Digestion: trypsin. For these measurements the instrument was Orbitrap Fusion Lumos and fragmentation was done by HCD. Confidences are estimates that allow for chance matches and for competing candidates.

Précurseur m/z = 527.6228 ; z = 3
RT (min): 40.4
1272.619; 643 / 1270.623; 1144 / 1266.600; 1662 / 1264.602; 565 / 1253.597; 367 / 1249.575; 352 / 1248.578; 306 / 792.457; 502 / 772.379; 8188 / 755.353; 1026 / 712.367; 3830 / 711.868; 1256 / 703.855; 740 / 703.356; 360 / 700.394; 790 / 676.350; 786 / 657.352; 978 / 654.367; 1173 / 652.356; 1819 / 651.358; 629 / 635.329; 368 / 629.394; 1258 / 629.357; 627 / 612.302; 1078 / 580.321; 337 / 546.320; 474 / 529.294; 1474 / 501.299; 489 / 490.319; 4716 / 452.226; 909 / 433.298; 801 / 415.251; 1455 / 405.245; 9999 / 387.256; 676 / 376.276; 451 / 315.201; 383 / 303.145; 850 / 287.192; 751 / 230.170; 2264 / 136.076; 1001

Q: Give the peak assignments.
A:
376.276: y1
433.298: y2
490.319: y3
405.245: y5^2+
287.192: b1
415.251: b2
529.294: b3
657.352: b4
772.379: b5
629.394: y4-NH3
315.201: y4-NH3^2+
792.457: y5-NH3
755.353: b5-NH3
387.256: a2
501.299: a3
629.357: a4
136.076: imm(Y)
230.170: whole tag

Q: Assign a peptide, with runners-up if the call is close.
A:
1. (tmt)-GQNQDYRGGK(tmt), 99%

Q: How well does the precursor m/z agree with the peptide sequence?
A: m/z calculated: 527.6230. Resulting error: -0.4 ppm.

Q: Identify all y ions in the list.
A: y1, y2, y3 and y5.